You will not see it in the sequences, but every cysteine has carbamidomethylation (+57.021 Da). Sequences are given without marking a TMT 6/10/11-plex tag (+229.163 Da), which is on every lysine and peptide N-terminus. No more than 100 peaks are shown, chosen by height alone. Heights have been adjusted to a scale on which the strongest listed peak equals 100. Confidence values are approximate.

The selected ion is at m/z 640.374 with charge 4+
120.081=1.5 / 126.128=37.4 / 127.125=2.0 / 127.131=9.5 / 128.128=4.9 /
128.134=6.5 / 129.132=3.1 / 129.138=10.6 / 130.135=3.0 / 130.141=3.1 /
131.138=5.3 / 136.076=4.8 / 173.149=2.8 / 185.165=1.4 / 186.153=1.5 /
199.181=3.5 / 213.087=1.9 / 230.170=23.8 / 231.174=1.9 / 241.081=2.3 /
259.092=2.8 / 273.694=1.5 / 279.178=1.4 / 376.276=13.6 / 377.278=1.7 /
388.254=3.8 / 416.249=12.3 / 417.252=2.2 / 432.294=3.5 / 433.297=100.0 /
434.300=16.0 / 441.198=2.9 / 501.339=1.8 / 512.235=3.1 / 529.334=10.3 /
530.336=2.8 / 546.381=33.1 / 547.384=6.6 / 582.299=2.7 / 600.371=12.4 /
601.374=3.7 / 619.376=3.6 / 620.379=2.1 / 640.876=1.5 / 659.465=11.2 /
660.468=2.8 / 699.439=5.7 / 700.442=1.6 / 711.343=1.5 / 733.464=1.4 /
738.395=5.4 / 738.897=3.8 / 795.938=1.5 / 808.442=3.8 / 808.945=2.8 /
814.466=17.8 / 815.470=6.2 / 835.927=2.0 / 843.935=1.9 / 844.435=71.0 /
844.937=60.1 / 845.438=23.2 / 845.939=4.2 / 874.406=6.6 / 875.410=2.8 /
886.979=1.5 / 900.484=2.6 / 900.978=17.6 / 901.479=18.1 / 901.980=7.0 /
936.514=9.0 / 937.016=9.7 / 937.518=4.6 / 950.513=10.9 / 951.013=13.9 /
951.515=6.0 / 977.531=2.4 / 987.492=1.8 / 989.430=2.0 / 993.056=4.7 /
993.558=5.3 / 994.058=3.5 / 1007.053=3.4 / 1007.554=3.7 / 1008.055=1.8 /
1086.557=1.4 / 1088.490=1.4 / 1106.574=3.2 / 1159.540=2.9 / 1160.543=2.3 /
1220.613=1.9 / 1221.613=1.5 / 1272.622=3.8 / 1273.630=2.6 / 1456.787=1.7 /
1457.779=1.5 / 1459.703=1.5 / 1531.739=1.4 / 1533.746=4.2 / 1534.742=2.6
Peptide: WLAVDYENVRPDIVLLGK [99%]
Modified residues: only the fixed ones
Protein's organism: Homo sapiens
Order taken from the database: V9-R10, P11-D12
Identified fragments: reporter 126.128, reporter 127.125, reporter 127.131, reporter 128.128, reporter 128.134, reporter 129.132, reporter 129.138, reporter 130.135, reporter 130.141, reporter 131.138, Y immonium 136.076, int(PD) 213.087, tag ion 230.170, tag ion iso1 231.174, y3++ 273.694, y1+ 376.276, y1+ iso1 377.278, a1+ 388.254, b1+ 416.249, b1+ iso1 417.252, y2+ 433.297, y2+ iso1 434.300, a2+ 501.339, b2+ 529.334, b2+ iso1 530.336, y3+ 546.381, y3+ iso1 547.384, b3+ 600.371, b3+ iso1 601.374, y4+ 659.465, y4+ iso1 660.468, b4+ 699.439, b4+ iso1 700.442, b10++ 738.395, b10++ iso1 738.897, b5+ 814.466, b5+ iso1 815.470, b12-NH3++ 835.927, b12++ 844.435, b12++ iso1 844.937, b12++ iso2 845.438, b12++ iso3 845.939, b13++ 900.978, b13++ iso1 901.479, b13++ iso2 901.980, b14++ 950.513, b14++ iso1 951.013, b14++ iso2 951.515, b6+ 977.531, b15++ 1007.053, b15++ iso1 1007.554, b15++ iso2 1008.055, b7+ 1106.574, b8+ 1220.613, b8+ iso1 1221.613

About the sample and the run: Species: Homo sapiens. Conditions of this sample: material: lung tissue; clinical group: never-smoker lung adenocarcinoma without EGFR or ALK alteration; extract: tryptic peptides, high-pH reversed-phase fraction, global proteome; fraction: 19. Proteins were proteolysed with trypsin. Spectra were recorded on Q Exactive using HCD fragmentation.